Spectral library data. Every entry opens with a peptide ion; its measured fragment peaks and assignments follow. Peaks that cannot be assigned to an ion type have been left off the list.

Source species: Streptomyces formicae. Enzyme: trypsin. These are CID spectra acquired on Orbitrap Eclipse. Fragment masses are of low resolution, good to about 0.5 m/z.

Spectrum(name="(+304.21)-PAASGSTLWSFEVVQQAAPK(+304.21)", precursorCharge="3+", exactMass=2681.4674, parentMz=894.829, peaks=[
    (451.29, 5, "y1"),
    (548.36, 100, "y2"),
    (549.34, 14, "y2 isotope"),
    (619.44, 23, "y3"),
    (620.39, 4, "y3 isotope"),
    (690.40, 10, "y4"),
    (691.59, 1, "y4 isotope"),
    (769.96, 5, "b12^2"),
    (818.51, 4, "y5"),
    (819.44, 12, "b13^2"),
    (860.16, 25, "b14-H2O^2"),
    (868.94, 14, "b14^2"),
    (946.56, 3, "y6"),
    (989.56, 6, "b8"),
    (990.50, 2, "b8 isotope"),
    (996.92, 11, "b16^2"),
    (1023.47, 3, "b17-H2O^2"),
    (1032.51, 79, "b17^2"),
    (1045.58, 2, "y7"),
    (1059.00, 2, "b18-H2O^2"),
    (1068.01, 66, "b18^2"),
    (1175.60, 8, "b9"),
    (1176.53, 3, "b9 isotope"),
    (1262.57, 2, "b10"),
    (1409.68, 2, "b11"),
    (1538.72, 2, "b12"),
    (1637.75, 5, "b13"),
    (1638.75, 3, "b13 isotope"),
    (1736.87, 6, "b14"),
    (1737.82, 5, "b14 isotope"),
    (1864.90, 2, "b15")
])
Conf.: 99%

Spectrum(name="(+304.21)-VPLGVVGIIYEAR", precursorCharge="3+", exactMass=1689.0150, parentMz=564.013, peaks=[
    (246.11, 11, "y2"),
    (375.23, 20, "y3"),
    (385.76, 45, "b5^2"),
    (404.30, 3, "b1"),
    (435.27, 50, "b6^2"),
    (460.76, 16, "y8^2"),
    (463.77, 85, "b7^2"),
    (520.33, 100, "b8^2"),
    (538.29, 72, "y4"),
    (539.24, 13, "y4 isotope"),
    (576.93, 40, "b9^2"),
    (614.35, 3, "b3"),
    (651.35, 47, "y5"),
    (652.34, 10, "y5 isotope"),
    (658.42, 22, "b10^2"),
    (671.49, 15, "b4"),
    (672.36, 3, "b4 isotope"),
    (723.07, 19, "b11^2"),
    (758.35, 13, "b12^2"),
    (764.46, 17, "y6"),
    (765.54, 3, "y6 isotope"),
    (770.49, 32, "b5"),
    (771.48, 11, "b5 isotope"),
    (821.45, 70, "y7"),
    (822.45, 16, "y7 isotope"),
    (869.61, 2, "b6"),
    (920.53, 6, "y8"),
    (921.46, 2, "y8 isotope"),
    (926.56, 8, "b7"),
    (1039.79, 4, "b8")
])
Conf.: 99%

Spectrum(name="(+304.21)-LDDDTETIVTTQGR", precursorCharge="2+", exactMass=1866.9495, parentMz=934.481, peaks=[
    (418.24, 14, "b1"),
    (533.29, 30, "b2"),
    (562.14, 14, "y5"),
    (648.30, 48, "b3"),
    (661.29, 13, "y6"),
    (763.39, 72, "b4"),
    (875.47, 22, "y8"),
    (876.44, 12, "y8 isotope"),
    (925.46, 44, "precursor-H2O^2"),
    (993.45, 23, "b6"),
    (1004.46, 11, "y9"),
    (1076.42, 10, "b7-H2O"),
    (1094.44, 18, "b7"),
    (1105.52, 100, "y10"),
    (1189.64, 16, "b8-H2O"),
    (1207.51, 24, "b8"),
    (1220.56, 87, "y11"),
    (1306.66, 50, "b9"),
    (1318.60, 12, "y12-NH3"),
    (1335.58, 63, "y12"),
    (1450.61, 42, "y13"),
    (1451.53, 13, "y13 isotope"),
    (1693.88, 13, "b13")
])
Conf.: 99%

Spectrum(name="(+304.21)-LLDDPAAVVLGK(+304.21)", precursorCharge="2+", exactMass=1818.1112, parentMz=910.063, peaks=[
    (418.25, 18, "b1"),
    (451.28, 13, "y1"),
    (508.43, 27, "y2"),
    (531.39, 11, "b2"),
    (603.38, 4, "y3-H2O"),
    (621.40, 23, "y3"),
    (646.42, 33, "b3"),
    (720.51, 25, "y4"),
    (761.45, 96, "b4"),
    (762.43, 10, "b4 isotope"),
    (819.50, 12, "y5"),
    (890.66, 9, "y6"),
    (891.54, 4, "y6 isotope"),
    (901.11, 5, "precursor-H2O^2"),
    (929.56, 8, "b6"),
    (1000.48, 14, "b7"),
    (1058.72, 100, "y8"),
    (1059.65, 19, "y8 isotope"),
    (1071.56, 4, "a8"),
    (1099.62, 23, "b8"),
    (1100.45, 4, "b8 isotope"),
    (1173.66, 27, "y9"),
    (1174.79, 5, "y9 isotope"),
    (1198.66, 23, "b9"),
    (1288.69, 9, "y10"),
    (1311.74, 26, "b10"),
    (1368.70, 12, "b11"),
    (1401.77, 28, "y11")
])
Conf.: 99%

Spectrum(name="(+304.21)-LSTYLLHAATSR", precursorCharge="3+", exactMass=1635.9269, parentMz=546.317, peaks=[
    (321.65, 54, "y6^2"),
    (363.15, 10, "y3"),
    (378.68, 8, "y7^2"),
    (434.29, 57, "y4"),
    (505.29, 100, "y5 or b2"),
    (566.82, 35, "y10^2 or b7^2"),
    (602.40, 31, "b8^2"),
    (606.35, 16, "b3"),
    (638.37, 7, "b9^2"),
    (642.32, 86, "y6"),
    (755.41, 30, "y7"),
    (756.42, 16, "y7 isotope"),
    (769.42, 50, "b4"),
    (882.52, 46, "b5"),
    (995.59, 41, "b6")
])
Conf.: 99%